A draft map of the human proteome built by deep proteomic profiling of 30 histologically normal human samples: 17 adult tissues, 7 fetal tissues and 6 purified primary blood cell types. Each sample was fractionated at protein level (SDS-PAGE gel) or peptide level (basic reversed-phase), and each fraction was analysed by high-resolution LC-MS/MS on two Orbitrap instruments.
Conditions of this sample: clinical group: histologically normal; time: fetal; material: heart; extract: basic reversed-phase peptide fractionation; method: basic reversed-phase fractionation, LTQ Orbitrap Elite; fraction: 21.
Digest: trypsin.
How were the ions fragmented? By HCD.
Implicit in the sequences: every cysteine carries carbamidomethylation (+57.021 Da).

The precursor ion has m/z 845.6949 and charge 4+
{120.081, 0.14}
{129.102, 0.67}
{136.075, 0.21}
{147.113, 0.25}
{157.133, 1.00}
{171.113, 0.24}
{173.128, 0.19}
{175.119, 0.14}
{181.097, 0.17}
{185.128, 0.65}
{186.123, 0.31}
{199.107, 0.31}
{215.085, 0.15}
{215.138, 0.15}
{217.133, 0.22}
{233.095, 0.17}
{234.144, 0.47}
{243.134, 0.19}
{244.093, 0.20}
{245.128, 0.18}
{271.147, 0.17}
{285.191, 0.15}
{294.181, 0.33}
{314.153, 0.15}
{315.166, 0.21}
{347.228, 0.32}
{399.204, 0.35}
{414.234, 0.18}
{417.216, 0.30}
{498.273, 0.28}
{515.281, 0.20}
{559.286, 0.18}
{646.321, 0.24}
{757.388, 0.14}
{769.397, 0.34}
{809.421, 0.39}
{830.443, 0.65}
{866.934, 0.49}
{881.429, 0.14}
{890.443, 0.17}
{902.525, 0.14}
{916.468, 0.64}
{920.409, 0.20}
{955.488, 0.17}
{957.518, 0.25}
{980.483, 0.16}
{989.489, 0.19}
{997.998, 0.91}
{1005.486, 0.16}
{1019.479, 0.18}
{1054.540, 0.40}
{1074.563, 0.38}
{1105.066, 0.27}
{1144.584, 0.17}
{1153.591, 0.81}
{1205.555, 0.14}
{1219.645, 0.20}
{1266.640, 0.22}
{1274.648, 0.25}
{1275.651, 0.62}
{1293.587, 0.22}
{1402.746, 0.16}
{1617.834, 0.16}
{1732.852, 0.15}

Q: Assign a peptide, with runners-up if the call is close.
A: ALMTVGKEPFPTIYVDSQKENERWNVISK
Est. probability: 99%

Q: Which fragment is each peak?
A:
120.081	immonium F
129.102	y1-H2O
136.075	immonium Y
147.113	y1
157.133	a2
171.113	internal PT-CO
181.097	internal PT-H2O
185.128	b2
186.123	internal GK
199.107	internal PT
215.085	internal MT-H2O
215.138	y4-NH3++
217.133	internal PF-CO
233.095	internal MT
234.144	y2
244.093	internal EN
245.128	internal PF
285.191	internal VGK
315.166	internal GKE
347.228	y3
399.204	b4-H2O
414.234	internal VGKE
417.216	b4
498.273	b5-H2O
757.388	y12-NH3++
769.397	y19+++
809.421	y13++
830.443	b8
866.934	y14++
902.525	y7
916.468	y15++
955.488	y24+++
997.998	y16++
1054.540	y17++
1074.563	b10
1105.066	y18++
1144.584	y19-H2O++
1153.591	y19++
1266.640	y21-H2O++
1274.648	y10
1275.651	y21++
1402.746	y11
1617.834	y13
1732.852	y14

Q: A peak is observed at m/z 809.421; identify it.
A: m/z 809.421 corresponds to y13++, i.e. the last 13 residues (SQKENERWNVISK), charge 2+.

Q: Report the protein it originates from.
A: Asparagine--tRNA ligase, cytoplasmic (NARS1, O43776), residues 32 to 60.

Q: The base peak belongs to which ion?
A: m/z 157.133 is a2: the first 2 residues (AL), charge 1+, minus CO.

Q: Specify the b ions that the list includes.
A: b2, b4, b8 and b10.